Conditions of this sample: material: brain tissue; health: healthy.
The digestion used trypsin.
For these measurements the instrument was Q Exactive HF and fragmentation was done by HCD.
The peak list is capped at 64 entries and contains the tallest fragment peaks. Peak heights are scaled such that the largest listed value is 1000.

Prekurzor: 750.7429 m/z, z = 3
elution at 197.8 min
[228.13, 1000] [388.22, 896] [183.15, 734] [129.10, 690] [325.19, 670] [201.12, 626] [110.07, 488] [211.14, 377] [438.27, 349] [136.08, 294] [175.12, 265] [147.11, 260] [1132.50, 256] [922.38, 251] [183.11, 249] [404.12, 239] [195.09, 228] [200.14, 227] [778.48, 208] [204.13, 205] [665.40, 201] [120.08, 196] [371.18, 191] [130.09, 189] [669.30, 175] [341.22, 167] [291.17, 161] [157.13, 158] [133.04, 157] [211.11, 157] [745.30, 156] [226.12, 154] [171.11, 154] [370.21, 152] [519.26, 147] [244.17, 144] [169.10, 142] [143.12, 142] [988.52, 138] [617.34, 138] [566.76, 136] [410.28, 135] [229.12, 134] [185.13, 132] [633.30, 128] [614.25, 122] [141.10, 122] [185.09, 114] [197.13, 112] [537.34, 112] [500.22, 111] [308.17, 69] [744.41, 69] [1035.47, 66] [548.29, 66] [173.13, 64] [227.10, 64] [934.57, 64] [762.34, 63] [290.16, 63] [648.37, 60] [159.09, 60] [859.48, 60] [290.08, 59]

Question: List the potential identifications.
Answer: LNLPINIVGLAPLC[Carbamidomethyl]ENMPSGK
How sure: 0.99

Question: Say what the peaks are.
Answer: 129.10 = y1-H2O+ | 130.09 = y1-NH3+ | 133.04 = imm. C(cam) | 147.11 = y1+ | 200.14 = a2+ | 204.13 = y2+ | 211.11 = b2-NH3+ | 228.13 = b2+ | 291.17 = y3+ | 325.19 = int(NLP) | 341.22 = b3+ | 370.21 = y4-H2O+ | 371.18 = int(PLC[Carbamidomethyl]) | 388.22 = y4+ | 404.12 = int(C[Carbamidomethyl]EN) | 410.28 = a4+ | 438.27 = b4+ | 500.22 = int(PLC[Carbamidomethyl]E) | 519.26 = y5+ | 537.34 = int(PINIV) | 566.76 = y10++ | 633.30 = y6+ | 648.37 = b6-NH3+ | 665.40 = b6+ | 745.30 = int(PLC[Carbamidomethyl]ENM) | 762.34 = y7+ | 778.48 = b7+ | 922.38 = y8+ | 934.57 = b9+ | 1035.47 = y9+ | 1132.50 = y10+

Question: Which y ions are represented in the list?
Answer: y1, y2, y3, y4, y5, y6, y7, y8, y9 and y10.

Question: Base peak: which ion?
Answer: mz=228.13; ion=b2+; description=the first 2 residues (LN), charge 1+

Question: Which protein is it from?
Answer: Cytosol aminopeptidase (LAP3, A0ABI7ZES9), residues 340 to 360.

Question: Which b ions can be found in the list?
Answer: b2, b3, b4, b6, b7 and b9.